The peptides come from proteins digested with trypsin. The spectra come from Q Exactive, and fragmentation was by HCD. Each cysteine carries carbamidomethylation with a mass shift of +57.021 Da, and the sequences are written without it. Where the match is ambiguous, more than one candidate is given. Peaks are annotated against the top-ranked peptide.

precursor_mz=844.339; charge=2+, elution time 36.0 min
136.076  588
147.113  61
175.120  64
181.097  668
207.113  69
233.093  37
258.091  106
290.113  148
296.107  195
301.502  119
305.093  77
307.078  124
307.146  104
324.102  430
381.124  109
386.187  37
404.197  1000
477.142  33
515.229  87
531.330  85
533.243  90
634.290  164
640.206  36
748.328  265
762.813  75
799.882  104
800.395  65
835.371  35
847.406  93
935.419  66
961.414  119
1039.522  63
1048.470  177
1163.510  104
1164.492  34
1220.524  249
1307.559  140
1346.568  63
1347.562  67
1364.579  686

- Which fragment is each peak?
  y1 147.113
y2 307.146
y3 404.197
y4 533.243
y5 634.290
y6 748.328
y7 847.406
y9 1048.470
y10 1163.510
y11 1220.524
y12 1307.559
y13 1364.579
y14(2+) 762.813
b2 324.102
b3 381.124
b6 640.206
y2-NH3 290.113
y3-H2O 386.187
y4-H2O 515.229
y13-H2O 1346.568
y13-NH3 1347.562
a2 296.107
internal PC 258.091
internal CGS 305.093
imm(Y) 136.076

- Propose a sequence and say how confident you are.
  YCGSGDSNVNTEPCK
Match probability: 99%

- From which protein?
  R3H domain containing 1 (R3HDM1, A0A8V0ZI23, Gallus gallus), residues 1094 to 1108.

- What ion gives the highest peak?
  m/z 404.197 is identified as y3, representing the last 3 residues (PCK), charge 1+.